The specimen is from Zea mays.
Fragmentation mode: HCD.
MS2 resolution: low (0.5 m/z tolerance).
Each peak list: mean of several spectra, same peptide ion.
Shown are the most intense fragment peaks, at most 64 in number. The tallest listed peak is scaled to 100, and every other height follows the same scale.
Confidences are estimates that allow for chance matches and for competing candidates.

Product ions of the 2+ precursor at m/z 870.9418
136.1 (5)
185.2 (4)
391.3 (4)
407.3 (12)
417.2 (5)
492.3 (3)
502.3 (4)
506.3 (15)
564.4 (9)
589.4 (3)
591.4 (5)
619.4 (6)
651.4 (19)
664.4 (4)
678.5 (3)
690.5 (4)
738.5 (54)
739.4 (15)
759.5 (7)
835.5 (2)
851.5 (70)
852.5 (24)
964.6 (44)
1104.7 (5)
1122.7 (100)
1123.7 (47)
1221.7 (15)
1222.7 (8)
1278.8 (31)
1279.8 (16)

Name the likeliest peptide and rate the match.
ISDFGVSAIISSSSSQR
Match probability: 99%
Also possible: none close

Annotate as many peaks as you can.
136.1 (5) none
185.2 (4) none
391.3 (4) none
407.3 (12) none
417.2 (5) y8-H2O++
492.3 (3) a5
502.3 (4) b5-H2O
506.3 (15) none
564.4 (9) y5
589.4 (3) none
591.4 (5) a6
619.4 (6) b6
651.4 (19) y6
664.4 (4) none
678.5 (3) a7
690.5 (4) none
738.5 (54) y7
739.4 (15) y7 isotope
759.5 (7) b8-H2O
835.5 (2) none
851.5 (70) y8
852.5 (24) y8 isotope
964.6 (44) y9
1104.7 (5) y11-H2O
1122.7 (100) y11
1123.7 (47) y11 isotope
1221.7 (15) y12
1222.7 (8) y12 isotope
1278.8 (31) y13
1279.8 (16) y13 isotope